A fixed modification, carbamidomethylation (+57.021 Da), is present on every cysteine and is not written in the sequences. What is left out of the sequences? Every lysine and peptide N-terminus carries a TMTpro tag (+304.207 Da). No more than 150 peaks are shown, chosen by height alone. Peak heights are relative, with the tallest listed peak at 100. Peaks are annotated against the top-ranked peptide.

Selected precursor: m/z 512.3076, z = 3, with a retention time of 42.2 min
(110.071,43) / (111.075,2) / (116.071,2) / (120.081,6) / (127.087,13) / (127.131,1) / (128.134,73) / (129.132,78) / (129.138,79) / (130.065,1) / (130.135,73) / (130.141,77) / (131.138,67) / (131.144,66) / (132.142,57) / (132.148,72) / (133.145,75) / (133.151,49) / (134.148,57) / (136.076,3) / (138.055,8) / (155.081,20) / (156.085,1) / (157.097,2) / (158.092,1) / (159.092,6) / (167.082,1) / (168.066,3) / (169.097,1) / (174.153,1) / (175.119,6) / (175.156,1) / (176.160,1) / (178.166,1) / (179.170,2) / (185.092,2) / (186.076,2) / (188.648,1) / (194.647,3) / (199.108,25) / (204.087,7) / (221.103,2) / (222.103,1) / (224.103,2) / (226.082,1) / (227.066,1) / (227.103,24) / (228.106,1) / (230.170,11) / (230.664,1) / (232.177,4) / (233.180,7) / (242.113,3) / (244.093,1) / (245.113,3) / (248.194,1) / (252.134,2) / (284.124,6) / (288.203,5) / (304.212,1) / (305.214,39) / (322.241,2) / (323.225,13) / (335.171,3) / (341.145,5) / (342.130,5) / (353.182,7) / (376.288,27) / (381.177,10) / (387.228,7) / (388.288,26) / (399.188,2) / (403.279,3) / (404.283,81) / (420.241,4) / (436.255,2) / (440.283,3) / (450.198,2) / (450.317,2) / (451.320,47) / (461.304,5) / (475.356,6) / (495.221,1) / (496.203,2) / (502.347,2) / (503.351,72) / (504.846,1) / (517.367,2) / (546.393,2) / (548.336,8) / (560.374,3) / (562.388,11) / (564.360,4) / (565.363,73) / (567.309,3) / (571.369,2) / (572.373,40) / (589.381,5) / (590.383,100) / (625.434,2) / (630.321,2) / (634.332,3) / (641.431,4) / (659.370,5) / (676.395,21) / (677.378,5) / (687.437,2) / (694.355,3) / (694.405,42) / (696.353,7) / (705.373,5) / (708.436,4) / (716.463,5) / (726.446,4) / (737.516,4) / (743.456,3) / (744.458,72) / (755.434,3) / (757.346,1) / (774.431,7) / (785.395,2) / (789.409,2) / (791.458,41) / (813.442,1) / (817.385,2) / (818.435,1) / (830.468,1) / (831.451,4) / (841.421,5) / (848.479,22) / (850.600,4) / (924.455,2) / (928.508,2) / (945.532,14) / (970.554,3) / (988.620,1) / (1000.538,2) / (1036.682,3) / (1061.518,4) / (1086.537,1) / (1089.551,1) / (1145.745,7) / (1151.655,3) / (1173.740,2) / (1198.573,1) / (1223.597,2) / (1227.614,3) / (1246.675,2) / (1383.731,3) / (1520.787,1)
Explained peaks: 127.087: int PG-CO, 127.131: reporter ion, 128.134: reporter ion, 129.132: reporter ion, 129.138: reporter ion, 130.135: reporter ion, 130.141: reporter ion, 131.138: reporter ion, 131.144: reporter ion, 132.142: reporter ion, 132.148: reporter ion, 133.145: reporter ion, 133.151: reporter ion, 134.148: reporter ion, 155.081: int PG, 156.085: int PG isotope, 157.097: int SP-CO, 167.082: int SP-H2O, 185.092: int SP, 199.108: int PE-CO, 224.103: int SPG-H2O, 226.082: int EN-H2O, 227.103: int PE, 228.106: int PE isotope, 242.113: int SPG, 244.093: int EN, 252.134: int PGP, 284.124: int GPE, 305.214: whole tag, 341.145: int PEN, 376.288: a_1, 381.177: int PGPE, 387.228: y_4-H2O²⁺, 404.283: b_1, 451.320: y_1, 475.356: a_2, 495.221: int PGPEN, 503.351: b_2, 548.336: y_2-NH3, 562.388: a_3, 565.363: y_2, 572.373: b_3-H2O, 590.383: b_3, 676.395: y_3-H2O, 677.378: y_3-NH3, 687.437: b_4, 694.405: y_3, 716.463: a_5, 726.446: b_5-H2O, 744.458: b_5, 774.431: y_4-NH3, 791.458: y_4, 830.468: y_5-H2O, 831.451: y_5-NH3, 848.479: y_5, 928.508: y_6-NH3, 945.532: y_6, 970.554: b_7
Candidates:
  VVSPGPENK [99%]
Modified residues: only the fixed ones
Monoisotopic mass: 1533.9012 Da
Error: -0.1 ppm
Bonds covered: 8 of 8
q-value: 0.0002
Source protein: Shisa family member 6 (Shisa6, A0A8I6AEE6)
Residues: 160-168
Precursor neutral mass: 1533.901 Da
Order taken from the database: none

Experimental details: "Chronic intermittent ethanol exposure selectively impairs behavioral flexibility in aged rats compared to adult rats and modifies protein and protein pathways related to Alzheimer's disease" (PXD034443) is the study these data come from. Material from Rattus norvegicus was analysed. Conditions of this sample: material: hippocampus; time: aged (70 weeks old at start); tmt mix: ethanol gavage and water gavage rats; fraction: 4. The protein sample was treated with trypsin for digestion. Note that the instrument was Q Exactive HF.